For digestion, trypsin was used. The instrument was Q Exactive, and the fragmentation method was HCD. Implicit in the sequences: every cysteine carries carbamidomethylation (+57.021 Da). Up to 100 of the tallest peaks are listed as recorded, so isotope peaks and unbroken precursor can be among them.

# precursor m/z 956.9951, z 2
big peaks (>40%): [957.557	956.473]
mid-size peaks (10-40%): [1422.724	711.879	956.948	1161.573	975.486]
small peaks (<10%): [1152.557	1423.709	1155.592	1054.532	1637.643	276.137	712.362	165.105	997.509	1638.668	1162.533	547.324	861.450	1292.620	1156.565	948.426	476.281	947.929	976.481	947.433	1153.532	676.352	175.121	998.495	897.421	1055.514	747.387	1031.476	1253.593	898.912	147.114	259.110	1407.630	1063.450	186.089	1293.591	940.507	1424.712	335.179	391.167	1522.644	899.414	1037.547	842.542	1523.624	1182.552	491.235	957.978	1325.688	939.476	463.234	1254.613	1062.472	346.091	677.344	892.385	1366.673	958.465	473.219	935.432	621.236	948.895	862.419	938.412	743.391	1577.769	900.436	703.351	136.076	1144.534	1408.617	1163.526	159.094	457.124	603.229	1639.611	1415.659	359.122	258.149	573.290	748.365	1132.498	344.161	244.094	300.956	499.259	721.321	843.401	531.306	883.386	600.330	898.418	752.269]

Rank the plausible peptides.
GQTGFPGLTGPPGSQGELGR
Confidence: firm, 99%

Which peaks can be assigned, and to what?
ion	m/z
y_1	175.121
y_9	900.436
y_10	997.509
y_10^2	499.259
y_11	1054.532
y_12	1155.592
y_14	1325.688
y_15	1422.724
y_15^2	711.879
b_2	186.089
b_4	344.161
b_5	491.235
b_14	1254.613
y_15-NH3^2	703.351
b_5-H2O	473.219
a_5	463.234

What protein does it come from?
Collagen alpha-2(IV) chain (COL4A2, P08572), residues 1149 to 1168.

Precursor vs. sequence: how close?
From the calculated m/z, 956.9792, an error of +16.6 ppm follows.

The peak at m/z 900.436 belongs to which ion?
It is y_9 at m/z 900.436: the last 9 residues (PGSQGELGR), charge 1+.

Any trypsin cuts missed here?
There are none.